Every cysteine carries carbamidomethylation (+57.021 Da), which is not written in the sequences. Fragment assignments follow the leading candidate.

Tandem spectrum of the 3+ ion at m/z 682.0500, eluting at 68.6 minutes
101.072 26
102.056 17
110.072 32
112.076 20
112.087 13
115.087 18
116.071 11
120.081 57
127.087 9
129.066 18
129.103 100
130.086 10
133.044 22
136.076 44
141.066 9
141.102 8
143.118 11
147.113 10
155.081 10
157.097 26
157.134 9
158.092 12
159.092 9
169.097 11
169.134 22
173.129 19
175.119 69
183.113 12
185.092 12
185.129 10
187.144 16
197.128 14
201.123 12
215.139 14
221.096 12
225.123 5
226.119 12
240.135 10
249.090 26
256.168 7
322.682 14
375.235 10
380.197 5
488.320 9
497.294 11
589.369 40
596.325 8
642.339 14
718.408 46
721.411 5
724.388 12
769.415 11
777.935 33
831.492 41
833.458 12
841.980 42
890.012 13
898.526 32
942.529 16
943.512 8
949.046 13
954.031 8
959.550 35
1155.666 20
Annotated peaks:
175.119	y1 +R
375.235	y3 +SI
488.320	y4 +L
589.369	y5 +T
718.408	y6 +E
831.492	y7 +L
959.550	y8 +Q
1155.666	y10 +PV
777.935	y13²⁺ +NRE
841.980	y14²⁺ +K
898.526	y15²⁺ +L
949.046	y16²⁺ +T
249.090	b2 +M(+15.99)T
158.092	y1-NH3
942.529	y8-NH3
769.415	y13-NH3²⁺
890.012	y15-NH3²⁺
185.092	b2-CH4SO
221.096	a2
101.072	imm(Q)
102.056	imm(E)
112.087	imm(R-NH3)
Plausible peptides:
- M(+15.99)TLKNREPVQLETLSIR | confident, 99%
PTMs: oxidation on M1 | Chemical formula: C87H154N26O28S | Calculated monoisotopic mass: 2043.1147 Da | Error: +6.6 ppm | Bonds covered: 12 of 16 | Source protein: Small nuclear ribonucleoprotein Sm D1 (SNRPD1, P62314) | Position in protein: 45-61 | Protein's organism: Homo sapiens | Order not shown by the fragments: N5-E7, P8-V9, S15-I16

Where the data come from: Material from Homo sapiens was analysed. Sample conditions: material: peripheral blood mononuclear cells; treatment: inflammatory stimulation; extract: nuclear proteins; method: Q Exactive LC-MS/MS. Digestion: trypsin. Precursors were fragmented using HCD.